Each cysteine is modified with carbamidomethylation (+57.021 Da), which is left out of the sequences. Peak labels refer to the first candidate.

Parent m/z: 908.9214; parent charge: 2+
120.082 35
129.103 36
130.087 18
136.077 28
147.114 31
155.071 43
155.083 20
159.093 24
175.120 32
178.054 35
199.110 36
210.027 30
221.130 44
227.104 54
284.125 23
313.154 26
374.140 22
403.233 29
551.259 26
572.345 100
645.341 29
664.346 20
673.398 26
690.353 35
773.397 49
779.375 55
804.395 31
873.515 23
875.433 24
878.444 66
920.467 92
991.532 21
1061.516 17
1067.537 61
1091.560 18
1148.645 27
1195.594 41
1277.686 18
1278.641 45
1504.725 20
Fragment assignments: y1 at 175.120, y5 at 645.341, y6 at 773.397, y7 at 920.467, y8 at 1067.537, y9 at 1195.594, y10-CH4SO at 1278.641, y12-CH4SO at 1504.725, a2 at 221.130, int. PEM[Oxidation] at 374.140, Imm-F at 120.082
First choice: TFPEM[Oxidation]QFFQQENVR
Estimated confidence: good
Could also be: n/a
Formula: C81H117N21O25S
Monoisotopic mass: 1815.8250 Da
Matched intensity: 33%
Bonds covered: 6 of 13
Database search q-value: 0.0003
Protein: TBC1 domain family member 5 (TBC1D5, Q92609)
Position in protein: 170-183
Taxon: Homo sapiens
Order not shown by the fragments: T1-M5, Q10-V13

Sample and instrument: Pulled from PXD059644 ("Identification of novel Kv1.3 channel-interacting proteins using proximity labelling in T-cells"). organism=Homo sapiens. Proteolytic enzyme: trypsin. Which instrument? Q Exactive. Processing: isotope clusters collapsed and converted to charge 1; other peaks left as measured.